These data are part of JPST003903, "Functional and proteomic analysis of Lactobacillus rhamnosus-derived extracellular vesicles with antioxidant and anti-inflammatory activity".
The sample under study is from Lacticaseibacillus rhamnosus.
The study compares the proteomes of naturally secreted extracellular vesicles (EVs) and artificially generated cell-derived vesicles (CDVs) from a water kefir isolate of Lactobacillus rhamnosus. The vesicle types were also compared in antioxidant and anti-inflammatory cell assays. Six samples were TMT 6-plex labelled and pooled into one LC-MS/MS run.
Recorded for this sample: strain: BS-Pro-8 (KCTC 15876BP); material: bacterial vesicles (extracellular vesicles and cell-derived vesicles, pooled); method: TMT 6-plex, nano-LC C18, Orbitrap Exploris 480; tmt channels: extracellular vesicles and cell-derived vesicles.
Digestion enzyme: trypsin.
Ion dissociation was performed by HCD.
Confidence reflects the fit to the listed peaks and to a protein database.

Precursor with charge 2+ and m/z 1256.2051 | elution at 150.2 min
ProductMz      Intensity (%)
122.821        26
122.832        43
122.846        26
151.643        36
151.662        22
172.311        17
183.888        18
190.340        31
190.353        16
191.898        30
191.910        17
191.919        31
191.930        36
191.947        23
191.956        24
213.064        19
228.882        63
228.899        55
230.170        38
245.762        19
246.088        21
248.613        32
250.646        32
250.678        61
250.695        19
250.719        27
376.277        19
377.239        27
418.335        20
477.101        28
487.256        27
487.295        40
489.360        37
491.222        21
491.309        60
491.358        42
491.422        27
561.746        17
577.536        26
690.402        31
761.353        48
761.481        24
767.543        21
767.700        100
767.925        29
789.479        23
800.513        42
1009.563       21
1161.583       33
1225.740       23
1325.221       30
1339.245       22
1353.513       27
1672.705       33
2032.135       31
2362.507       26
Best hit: [TMT6plex]-FIEAVGYYNPLTNPVDLK[TMT6plex] - 0.90
Mods: a TMT 6/10/11-plex tag on the N-terminus and a TMT 6/10/11-plex tag on K18
Elemental formula: C113[13C]8H185N23[15N]2O32
Calculated mass: 2510.3827 Da
Precursor error: +5.2 ppm
Intensity explained: 16%
Cleavages seen: 8 of 17
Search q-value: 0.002
Taxon: Lacticaseibacillus rhamnosus
Observed mass: 2510.396 Da
Peak assignments: 230.170 [intact tag], 376.277 [y1], 377.239 [b1], 489.360 [y2], 690.402 [b4], 761.481 [a5], 789.479 [b5], 800.513 [y5], 1009.563 [b7], 1225.740 [y9]